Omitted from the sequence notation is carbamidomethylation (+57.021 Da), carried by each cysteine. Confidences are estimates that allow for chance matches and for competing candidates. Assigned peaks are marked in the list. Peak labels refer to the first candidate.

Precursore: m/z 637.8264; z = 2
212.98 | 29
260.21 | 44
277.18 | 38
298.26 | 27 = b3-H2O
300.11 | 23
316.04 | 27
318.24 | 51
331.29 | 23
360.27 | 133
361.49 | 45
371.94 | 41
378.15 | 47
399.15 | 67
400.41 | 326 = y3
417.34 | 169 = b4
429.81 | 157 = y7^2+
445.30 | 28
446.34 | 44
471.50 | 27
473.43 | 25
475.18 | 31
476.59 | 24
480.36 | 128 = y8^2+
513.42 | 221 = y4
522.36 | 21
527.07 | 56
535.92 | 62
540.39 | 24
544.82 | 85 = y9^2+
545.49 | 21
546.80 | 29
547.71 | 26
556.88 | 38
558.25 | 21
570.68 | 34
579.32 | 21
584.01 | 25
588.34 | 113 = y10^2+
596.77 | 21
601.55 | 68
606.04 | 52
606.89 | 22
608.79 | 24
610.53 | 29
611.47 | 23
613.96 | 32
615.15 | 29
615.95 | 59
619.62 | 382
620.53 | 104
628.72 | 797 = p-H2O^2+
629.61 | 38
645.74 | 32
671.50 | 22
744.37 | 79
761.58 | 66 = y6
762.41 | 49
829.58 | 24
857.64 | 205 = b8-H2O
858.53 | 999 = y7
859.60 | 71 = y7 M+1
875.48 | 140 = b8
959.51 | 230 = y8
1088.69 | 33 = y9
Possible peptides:
1) VSETPTM[+15.9949]LPQR	near certain, 99%
Formula: C53H91N15O19S | Calculated mass: 1273.6336 Da | Precursor error: +3.6 ppm | Matched intensity: 63% | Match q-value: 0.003 | Neutral mass: 1273.638 Da | Order not fixed by the main ion series: T6-M7, P9-R11

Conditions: The sample was prepared from Serendipita vermifera MAFF 305830. Cleaved with trypsin. Fragment masses are of low resolution, good to about 0.5 m/z.